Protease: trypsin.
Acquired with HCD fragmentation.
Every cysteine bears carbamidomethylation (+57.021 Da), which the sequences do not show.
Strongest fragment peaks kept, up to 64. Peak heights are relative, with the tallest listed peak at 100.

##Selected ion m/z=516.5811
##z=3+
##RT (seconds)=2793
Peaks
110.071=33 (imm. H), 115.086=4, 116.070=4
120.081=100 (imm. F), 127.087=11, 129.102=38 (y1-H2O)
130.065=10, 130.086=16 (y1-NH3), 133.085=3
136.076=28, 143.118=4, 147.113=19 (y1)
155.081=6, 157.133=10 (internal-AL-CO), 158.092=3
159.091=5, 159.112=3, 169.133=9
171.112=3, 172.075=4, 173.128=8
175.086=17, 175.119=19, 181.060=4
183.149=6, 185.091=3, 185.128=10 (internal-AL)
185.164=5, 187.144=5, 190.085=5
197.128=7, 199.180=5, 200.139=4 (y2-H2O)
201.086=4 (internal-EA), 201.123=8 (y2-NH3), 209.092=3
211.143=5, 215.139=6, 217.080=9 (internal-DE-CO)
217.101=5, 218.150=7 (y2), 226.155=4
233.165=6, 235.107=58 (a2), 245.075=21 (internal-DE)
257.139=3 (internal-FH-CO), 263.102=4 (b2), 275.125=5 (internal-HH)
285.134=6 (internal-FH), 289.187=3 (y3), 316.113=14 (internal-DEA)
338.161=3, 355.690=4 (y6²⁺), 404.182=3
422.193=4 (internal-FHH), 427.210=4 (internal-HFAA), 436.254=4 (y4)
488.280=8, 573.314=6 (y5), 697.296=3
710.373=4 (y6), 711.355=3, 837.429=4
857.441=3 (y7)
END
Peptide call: DFDEALFHHFAAK [99%]
Modifications: none
Calculated mass: 1546.7205 Da
Share of listed intensity explained: 63%
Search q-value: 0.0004